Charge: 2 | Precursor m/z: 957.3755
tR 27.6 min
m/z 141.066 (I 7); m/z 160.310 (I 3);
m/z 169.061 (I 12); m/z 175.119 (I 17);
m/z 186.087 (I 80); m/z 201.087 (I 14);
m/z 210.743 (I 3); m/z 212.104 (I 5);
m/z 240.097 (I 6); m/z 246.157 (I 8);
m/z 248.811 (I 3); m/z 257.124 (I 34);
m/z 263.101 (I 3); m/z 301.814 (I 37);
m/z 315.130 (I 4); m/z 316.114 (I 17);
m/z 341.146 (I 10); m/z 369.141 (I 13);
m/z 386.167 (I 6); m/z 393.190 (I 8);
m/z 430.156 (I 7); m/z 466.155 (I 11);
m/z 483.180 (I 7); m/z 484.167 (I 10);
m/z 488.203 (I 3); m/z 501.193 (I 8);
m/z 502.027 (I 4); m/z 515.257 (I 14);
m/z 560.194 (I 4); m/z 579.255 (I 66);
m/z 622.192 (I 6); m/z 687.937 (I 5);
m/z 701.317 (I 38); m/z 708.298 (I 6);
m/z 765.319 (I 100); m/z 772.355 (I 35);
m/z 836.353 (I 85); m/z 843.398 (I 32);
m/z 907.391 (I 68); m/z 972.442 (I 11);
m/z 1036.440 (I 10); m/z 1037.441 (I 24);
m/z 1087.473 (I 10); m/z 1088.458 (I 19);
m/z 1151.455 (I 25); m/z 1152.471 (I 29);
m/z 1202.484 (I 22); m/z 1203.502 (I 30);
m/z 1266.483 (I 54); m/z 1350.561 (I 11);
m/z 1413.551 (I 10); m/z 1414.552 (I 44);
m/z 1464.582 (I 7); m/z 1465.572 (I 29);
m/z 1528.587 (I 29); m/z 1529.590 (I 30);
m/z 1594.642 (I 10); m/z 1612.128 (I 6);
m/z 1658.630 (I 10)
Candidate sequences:
#1 ANAEDFDDEAAGEGEM[+15.9949]AR, probability 0.99
Molecular formula: C75H112N22O35S; Calculated mass: 1912.7381 Da; Precursor error: -0.9 ppm; Matched intensity: 73%; Backbone bonds with an ion: 15 of 17; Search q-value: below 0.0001; Protein: Pre-mRNA-processing protein 45 (SMACR_02645, A0A8S9A020); Species: Sordaria macrospora; Stretches of unproven order: A1-N2, G14-E15
Labelled peaks: b2-NH3 169.061; y1 175.119; b2 186.087; AE internal 201.087; b3-NH3 240.097; y2 246.157; b3 257.124; DF internal 263.101; NAE internal 315.130; AED internal 316.114; b4-NH3 369.141; b4 386.167; y3 393.190; NAED internal 430.156; b5-H2O 483.180; b5-NH3 484.167; b5 501.193; y5-CH4SO 515.257; y5 579.255; y7-CH4SO 701.317; y6 708.298; y7 765.319; y8-CH4SO 772.355; y8 836.353; y9-CH4SO 843.398; y9 907.391; y10-CH4SO 972.442; y10 1036.440; y11 1151.455; y12-CH4SO 1202.484; y12 1266.483; y13 1413.551; y14-CH4SO 1464.582; y14 1528.587; y14+i 1529.590

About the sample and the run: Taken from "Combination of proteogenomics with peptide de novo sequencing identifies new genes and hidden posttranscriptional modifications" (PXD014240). This sample is of Sordaria macrospora origin. The sample: strain: R19027 (wild type); genotype: wild type; genome: PRJNA391581; material: mycelium; time: 7 days; medium: BMM liquid medium; method: trypsin digestion, pH 8. The protein sample was treated with trypsin for digestion.